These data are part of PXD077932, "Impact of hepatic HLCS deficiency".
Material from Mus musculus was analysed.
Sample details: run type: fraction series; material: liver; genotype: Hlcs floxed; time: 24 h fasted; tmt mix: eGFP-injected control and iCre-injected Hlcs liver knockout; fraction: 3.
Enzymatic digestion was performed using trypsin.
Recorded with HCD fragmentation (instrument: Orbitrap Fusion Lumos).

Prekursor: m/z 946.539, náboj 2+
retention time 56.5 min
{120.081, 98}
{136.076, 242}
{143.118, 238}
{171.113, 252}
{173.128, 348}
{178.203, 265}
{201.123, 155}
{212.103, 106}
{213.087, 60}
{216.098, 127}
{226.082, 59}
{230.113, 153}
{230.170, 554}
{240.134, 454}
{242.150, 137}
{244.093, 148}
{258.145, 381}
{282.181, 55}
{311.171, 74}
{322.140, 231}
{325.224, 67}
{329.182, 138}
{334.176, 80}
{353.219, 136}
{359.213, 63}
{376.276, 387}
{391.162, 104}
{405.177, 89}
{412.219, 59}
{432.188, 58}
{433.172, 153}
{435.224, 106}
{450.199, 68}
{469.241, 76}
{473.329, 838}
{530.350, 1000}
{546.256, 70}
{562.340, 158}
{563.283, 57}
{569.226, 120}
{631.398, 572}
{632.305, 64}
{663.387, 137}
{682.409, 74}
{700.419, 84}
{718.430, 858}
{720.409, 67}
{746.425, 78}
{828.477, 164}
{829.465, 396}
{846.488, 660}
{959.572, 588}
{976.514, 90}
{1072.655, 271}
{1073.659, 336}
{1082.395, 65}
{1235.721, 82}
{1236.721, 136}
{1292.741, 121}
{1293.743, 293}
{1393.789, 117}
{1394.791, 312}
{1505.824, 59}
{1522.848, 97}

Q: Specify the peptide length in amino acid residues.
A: Residues: 16.

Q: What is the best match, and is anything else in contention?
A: AVSIQTGYLIQSTGPK(+229.16) (near certain, 99%)

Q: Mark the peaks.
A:
| m/z | ion |
|---|---|
| 136.076 | Y immonium |
| 143.118 | a2 |
| 171.113 | b2 |
| 173.128 | SI-CO internal |
| 201.123 | SI internal |
| 212.103 | QT-H2O internal |
| 216.098 | QS internal |
| 230.113 | QT internal |
| 230.170 | intact tag |
| 240.134 | b3-H2O |
| 242.150 | IQ internal |
| 258.145 | b3 |
| 311.171 | SIQ-H2O internal |
| 322.140 | TGY internal |
| 329.182 | SIQ internal |
| 334.176 | GYL internal |
| 353.219 | b4-H2O |
| 376.276 | y1 |
| 435.224 | TGYL internal |
| 450.199 | QTGY internal |
| 473.329 | y2 |
| 530.350 | y3 |
| 631.398 | y4 |
| 700.419 | y5-H2O |
| 718.430 | y5 |
| 828.477 | y6-H2O |
| 829.465 | y6-NH3 |
| 846.488 | y6 |
| 959.572 | y7 |
| 1072.655 | y8 |
| 1073.659 | y8 isotope |
| 1235.721 | y9 |
| 1292.741 | y10 |
| 1393.789 | y11 |

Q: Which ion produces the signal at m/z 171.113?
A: At m/z 171.113 the ion is b2, which denotes the first 2 residues (AV), charge 1+.

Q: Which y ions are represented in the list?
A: y1, y2, y3, y4, y5, y6, y7, y8, y9, y10 and y11.

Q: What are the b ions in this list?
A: b2 and b3.

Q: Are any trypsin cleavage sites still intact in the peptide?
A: No site was missed.